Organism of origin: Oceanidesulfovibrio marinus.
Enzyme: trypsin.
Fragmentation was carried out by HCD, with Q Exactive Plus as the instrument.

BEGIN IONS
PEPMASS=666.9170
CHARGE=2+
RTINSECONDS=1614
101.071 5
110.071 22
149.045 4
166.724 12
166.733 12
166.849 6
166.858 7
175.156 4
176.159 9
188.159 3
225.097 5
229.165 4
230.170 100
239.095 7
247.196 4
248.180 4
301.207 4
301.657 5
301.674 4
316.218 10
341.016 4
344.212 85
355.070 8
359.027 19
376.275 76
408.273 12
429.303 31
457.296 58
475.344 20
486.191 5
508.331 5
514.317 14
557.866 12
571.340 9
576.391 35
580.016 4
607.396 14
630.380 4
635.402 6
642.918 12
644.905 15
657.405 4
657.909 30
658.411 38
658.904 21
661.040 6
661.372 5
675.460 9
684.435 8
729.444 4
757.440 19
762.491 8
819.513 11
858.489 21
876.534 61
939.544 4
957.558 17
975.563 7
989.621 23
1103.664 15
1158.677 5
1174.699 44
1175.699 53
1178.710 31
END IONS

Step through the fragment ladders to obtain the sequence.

The precursor ion at m/z 666.9170 carries charge 2+, so its neutral mass is 1331.819 Da.

y fragments, read from the C-terminus, starting with one water and one proton (19.018):
y1 376.275: +357.257 = K(+229.16)
y2 475.344: +99.069 = V
y3 576.391: +101.047 = T
y4 675.460: +99.069 = V
y5 762.491: +87.031 = S
y6 819.513: +57.022 = G
y7 876.534: +57.021 = G
y8 989.621: +113.087 = L/I
Gap from the last y ion to MH+: 343.21 = N with the terminal +229.16

b ladder, starting at 1.007 for a proton, read from the N-terminus:
b1 344.212: +343.205 = N with the terminal +229.16
b2 457.296: +113.084 = L/I
b3 514.317: +57.021 = G
b4 571.340: +57.023 = G
b6 757.440: +186.100 = a gap that may be S + V (this step gives no order)
b7 858.489: +101.049 = T
b8 957.558: +99.069 = V
Step from the last b ion to MH+ less water: 357.26 = K(+229.16)

Assigned peptide [+229.1629]-NIGGSVTVK[+229.1629], theoretical mass 1331.818 Da. These steps cannot tell L from I.

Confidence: 0.99
Peak labels: whole tag 230.170; a1+ 316.218; b1+ 344.212; y1+ 376.275; a2+ 429.303; b2+ 457.296; y2+ 475.344; b3+ 514.317; b4+ 571.340; y3+ 576.391; precursor-H2O++ 657.909; precursor-H2O++ 13C 658.411; y4+ 675.460; a6+ 729.444; b6+ 757.440; y5+ 762.491; y6+ 819.513; b7+ 858.489; y7+ 876.534; b8-H2O+ 939.544; b8+ 957.558; y8+ 989.621